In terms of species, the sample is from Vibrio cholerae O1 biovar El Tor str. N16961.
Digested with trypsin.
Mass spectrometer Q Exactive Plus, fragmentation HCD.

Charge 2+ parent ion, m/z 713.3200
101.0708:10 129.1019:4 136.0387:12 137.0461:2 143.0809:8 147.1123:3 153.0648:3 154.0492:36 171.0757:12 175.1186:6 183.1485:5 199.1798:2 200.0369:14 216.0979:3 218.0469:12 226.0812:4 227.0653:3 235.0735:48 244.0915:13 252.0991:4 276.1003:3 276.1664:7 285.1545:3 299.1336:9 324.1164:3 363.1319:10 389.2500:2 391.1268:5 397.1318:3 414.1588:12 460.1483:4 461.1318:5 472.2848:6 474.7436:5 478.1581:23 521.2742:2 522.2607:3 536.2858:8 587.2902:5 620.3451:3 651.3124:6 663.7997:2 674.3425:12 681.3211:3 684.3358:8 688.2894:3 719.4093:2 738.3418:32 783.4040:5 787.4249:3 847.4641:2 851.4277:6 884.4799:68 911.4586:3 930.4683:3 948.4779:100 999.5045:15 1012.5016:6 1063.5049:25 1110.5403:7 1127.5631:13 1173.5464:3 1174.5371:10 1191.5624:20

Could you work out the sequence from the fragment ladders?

For the precursor at m/z 713.3200 in charge state 2+, the neutral mass is 1424.625 Da.

y-ion ladder, read starting at the C-terminus, from H2O plus a proton (19.018):
y1 175.1186: +156.1008 = R
y2 276.1664: +101.0478 = T
y3 389.2500: +113.0836 = L/I
y4 536.2858: +147.0358 = M(+15.99)
y5 651.3124: +115.0266 = D
y6 738.3418: +87.0294 = S
y7 851.4277: +113.0859 = L/I
y8 948.4779: +97.0502 = P
y9 1063.5049: +115.0270 = D
y10 1191.5624: +128.0575 = Q
The gap from the last y ion to the whole peptide (MH+) is 234.07, which corresponds to a gap, perhaps M(+15.99) + S

b-ion series, N-terminus onward, starting at 1.007 (a proton):
b2 235.0735: +234.0662 = a gap, perhaps C + M, or M(+15.99) + S
b3 363.1319: +128.0584 = Q
b4 478.1581: +115.0262 = D
b6 688.2894: +210.1313 = a gap, perhaps L/I + P

That gives [234.0662 Da]QDPLSDM[+15.9949]LTR; these steps do not settle the rest. L = Leu or Ile.

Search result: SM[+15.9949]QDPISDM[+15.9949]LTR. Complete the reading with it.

234.0662 = SM[+15.9949] (calculated 234.067)
Peptide mass: 1424.628 Da (calculated).

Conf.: almost certain
Peak identities: y1 = 175.1186 | y2 = 276.1664 | y3 = 389.2500 | y4 = 536.2858 | y5 = 651.3124 | y6 = 738.3418 | y7 = 851.4277 | y8 = 948.4779 | y8 2+ = 474.7436 | y9 = 1063.5049 | y10 = 1191.5624 | b2 = 235.0735 | b3 = 363.1319 | b4 = 478.1581 | b6 = 688.2894 | y4-CH4SO = 472.2848 | y6-CH4SO = 674.3425 | y7-CH4SO = 787.4249 | y8-CH4SO = 884.4799 | y8-H2O = 930.4683 | y9-CH4SO = 999.5045 | y10-CH4SO = 1127.5631 | y10-H2O = 1173.5464 | y10-NH3 = 1174.5371 | b2-CH4SO = 171.0757 | b3-CH4SO = 299.1336 | b4-CH4SO = 414.1588 | b4-H2O = 460.1483 | b4-NH3 = 461.1318 | p-CH4SO 2+ = 681.3211 | int QD-CO = 216.0979 | int QD = 244.0915 | int M[+15.9949]Q = 276.1003 | int M[+15.9949]QD = 391.1268 | immonium Q = 101.0708